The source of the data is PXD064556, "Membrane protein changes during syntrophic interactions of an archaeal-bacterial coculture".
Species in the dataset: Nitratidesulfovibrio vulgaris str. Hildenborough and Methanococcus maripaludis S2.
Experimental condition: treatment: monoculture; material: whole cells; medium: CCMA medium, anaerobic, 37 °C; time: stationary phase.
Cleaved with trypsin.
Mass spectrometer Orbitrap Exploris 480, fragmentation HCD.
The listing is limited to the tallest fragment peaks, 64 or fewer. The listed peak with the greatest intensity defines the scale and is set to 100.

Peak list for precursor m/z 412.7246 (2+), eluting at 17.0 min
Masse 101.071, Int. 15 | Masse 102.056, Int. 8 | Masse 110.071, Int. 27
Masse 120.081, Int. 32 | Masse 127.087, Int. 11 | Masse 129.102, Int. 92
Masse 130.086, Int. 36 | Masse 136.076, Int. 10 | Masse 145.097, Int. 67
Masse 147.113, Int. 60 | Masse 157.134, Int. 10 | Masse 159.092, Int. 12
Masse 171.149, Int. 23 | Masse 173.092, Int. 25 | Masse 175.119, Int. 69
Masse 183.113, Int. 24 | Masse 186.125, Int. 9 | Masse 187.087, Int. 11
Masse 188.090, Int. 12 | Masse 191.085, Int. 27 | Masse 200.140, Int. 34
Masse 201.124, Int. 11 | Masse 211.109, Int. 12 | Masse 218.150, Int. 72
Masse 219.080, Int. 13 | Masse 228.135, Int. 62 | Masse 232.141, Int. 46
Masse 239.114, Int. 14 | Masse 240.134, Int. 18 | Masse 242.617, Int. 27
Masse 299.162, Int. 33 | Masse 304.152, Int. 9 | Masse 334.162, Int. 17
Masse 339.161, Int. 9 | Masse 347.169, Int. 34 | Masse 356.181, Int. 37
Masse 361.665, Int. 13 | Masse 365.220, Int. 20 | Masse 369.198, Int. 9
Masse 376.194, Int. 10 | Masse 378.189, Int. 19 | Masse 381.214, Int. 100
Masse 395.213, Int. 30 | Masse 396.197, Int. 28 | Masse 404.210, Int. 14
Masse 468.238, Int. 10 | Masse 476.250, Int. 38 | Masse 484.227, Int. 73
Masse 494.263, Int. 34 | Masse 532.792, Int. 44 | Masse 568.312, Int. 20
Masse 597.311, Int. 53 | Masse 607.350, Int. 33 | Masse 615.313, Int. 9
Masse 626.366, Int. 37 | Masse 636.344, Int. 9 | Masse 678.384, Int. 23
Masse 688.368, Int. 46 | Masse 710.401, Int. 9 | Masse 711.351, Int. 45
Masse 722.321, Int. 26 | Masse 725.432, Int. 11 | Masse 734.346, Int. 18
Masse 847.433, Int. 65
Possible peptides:
- LNLHDGR 0.99
PTMs: none
Chemical formula: C34H57N13O11
Mass error: +5.6 ppm
Share of listed intensity explained: 30%
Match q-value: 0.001
Protein match: Small ribosomal subunit protein eS4 (rps4e, P62428)
Protein's organism: Methanococcus maripaludis
Measured neutral mass: 823.435 Da
Residues whose order the peaks leave open: none
Marked peaks: 175.119 -> y1 +R; 232.141 -> y2 +G; 347.169 -> y3 +D; 484.227 -> y4 +H; 242.617 -> y4^2; 597.311 -> y5 +L; 299.162 -> y5^2; 711.351 -> y6 +N; 356.181 -> y6^2; 228.135 -> b2 +LN; 211.109 -> b2-NH3; 200.140 -> a2; 404.210 -> prec-NH3^2; 110.071 -> immonium H